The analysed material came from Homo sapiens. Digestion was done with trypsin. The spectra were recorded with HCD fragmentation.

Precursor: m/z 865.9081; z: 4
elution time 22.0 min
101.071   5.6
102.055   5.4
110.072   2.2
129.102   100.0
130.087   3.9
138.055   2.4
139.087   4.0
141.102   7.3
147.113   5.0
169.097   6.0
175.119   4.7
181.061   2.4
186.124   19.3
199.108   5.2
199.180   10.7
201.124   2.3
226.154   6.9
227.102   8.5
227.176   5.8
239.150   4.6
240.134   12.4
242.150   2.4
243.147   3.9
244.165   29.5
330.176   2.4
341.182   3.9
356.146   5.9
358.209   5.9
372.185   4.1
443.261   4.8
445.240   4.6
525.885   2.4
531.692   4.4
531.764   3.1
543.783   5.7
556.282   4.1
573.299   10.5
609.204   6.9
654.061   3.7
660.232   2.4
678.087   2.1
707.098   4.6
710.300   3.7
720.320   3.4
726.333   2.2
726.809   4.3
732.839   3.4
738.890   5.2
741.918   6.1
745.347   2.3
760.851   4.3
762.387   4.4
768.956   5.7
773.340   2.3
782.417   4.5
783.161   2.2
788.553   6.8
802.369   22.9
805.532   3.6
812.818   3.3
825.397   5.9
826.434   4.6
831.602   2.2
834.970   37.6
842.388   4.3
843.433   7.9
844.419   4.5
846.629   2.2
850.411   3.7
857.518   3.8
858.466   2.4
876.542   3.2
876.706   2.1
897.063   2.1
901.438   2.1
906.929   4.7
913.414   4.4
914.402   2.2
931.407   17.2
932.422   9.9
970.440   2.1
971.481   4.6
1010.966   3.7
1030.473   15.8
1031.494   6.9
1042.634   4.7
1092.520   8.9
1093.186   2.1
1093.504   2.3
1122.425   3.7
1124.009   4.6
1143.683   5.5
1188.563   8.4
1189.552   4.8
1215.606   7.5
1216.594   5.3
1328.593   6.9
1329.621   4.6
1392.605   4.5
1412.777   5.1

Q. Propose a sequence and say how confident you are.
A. GKGSLGSQGAKDEPEEELQKGM[Oxidation]GTVEGGDQSNPK - 99%

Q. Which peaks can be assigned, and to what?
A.
147.113  y1
244.165  y2
358.209  y3
445.240  y4
573.299  y5
745.347  y7
802.369  y8
931.407  y9
1030.473  y10
1188.563  y12
1392.605  y14
760.851  y15++
1092.520  y32+++
186.124  b2
243.147  b3
330.176  b4
443.261  b5
843.433  b10
543.783  b12++
1215.606  b13
906.929  b18++
129.102  y1-H2O
130.087  y1-NH3
226.154  y2-H2O
341.182  y3-NH3
913.414  y9-H2O
169.097  b2-NH3
356.146  int EPE
372.185  int GAKD
726.333  int PEEELQ
101.071  immonium Q
102.055  immonium E

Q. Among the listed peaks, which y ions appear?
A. y1, y2, y3, y4, y5, y7, y8, y9, y10, y12, y14, y15 and y32.